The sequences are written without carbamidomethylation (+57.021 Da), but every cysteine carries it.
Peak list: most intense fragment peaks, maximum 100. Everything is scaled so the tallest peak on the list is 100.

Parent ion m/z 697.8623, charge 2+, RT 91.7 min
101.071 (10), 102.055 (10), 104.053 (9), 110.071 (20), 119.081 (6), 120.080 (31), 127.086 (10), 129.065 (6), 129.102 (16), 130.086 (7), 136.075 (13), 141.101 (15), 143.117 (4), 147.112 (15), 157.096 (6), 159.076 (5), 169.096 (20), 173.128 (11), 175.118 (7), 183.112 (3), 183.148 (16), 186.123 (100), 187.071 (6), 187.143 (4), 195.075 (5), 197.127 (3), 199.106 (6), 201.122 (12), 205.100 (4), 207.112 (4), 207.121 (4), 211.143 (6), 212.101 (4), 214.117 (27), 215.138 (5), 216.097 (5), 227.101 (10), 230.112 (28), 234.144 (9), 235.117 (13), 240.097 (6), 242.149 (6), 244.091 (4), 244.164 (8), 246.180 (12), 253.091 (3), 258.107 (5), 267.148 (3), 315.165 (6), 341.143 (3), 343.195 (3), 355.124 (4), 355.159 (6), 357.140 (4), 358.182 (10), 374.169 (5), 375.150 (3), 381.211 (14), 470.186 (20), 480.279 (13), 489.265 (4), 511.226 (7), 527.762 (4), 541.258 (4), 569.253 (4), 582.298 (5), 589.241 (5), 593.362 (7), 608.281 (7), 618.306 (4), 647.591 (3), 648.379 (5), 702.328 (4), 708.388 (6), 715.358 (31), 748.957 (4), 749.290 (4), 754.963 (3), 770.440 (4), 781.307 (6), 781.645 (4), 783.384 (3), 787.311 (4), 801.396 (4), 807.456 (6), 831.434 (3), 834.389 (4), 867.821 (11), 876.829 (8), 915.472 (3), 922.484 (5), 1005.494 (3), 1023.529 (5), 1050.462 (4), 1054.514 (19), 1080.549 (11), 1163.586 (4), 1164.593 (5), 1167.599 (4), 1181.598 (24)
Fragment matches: 147.112 (y_1), 234.144 (y_2), 381.211 (y_3), 480.279 (y_4), 593.362 (y_5), 708.388 (y_6), 807.456 (y_7), 922.484 (y_8), 1023.529 (y_9), 1080.549 (y_10), 1181.598 (y_11), 214.117 (b_2), 315.165 (b_3), 129.102 (y_1-H2O), 130.086 (y_1-NH3), 1163.586 (y_11-H2O), 582.298 (y_11-H2O^2), 355.159 (b_4-NH3), 186.123 (a_2), 375.150 (internal TGTD), 120.080 (immonium F), 1164.593 (y_11-H2O+i)
Proposed peptide: NVTGTDVDIVFSK, high, 99%
Monoisotopic mass: 1393.7089 Da
Backbone bonds with an ion: 11 of 12
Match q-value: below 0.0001
Source protein: Tubulin polymerization-promoting protein family member 3 (TPPP3, A0A671UNR2)

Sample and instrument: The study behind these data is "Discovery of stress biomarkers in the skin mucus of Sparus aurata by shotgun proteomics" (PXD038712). In terms of species, the sample is from Sparus aurata. Recorded for this sample: material: skin mucus; treatment: repeated net-handling. Proteins were digested with trypsin. The measurements were made on Q Exactive.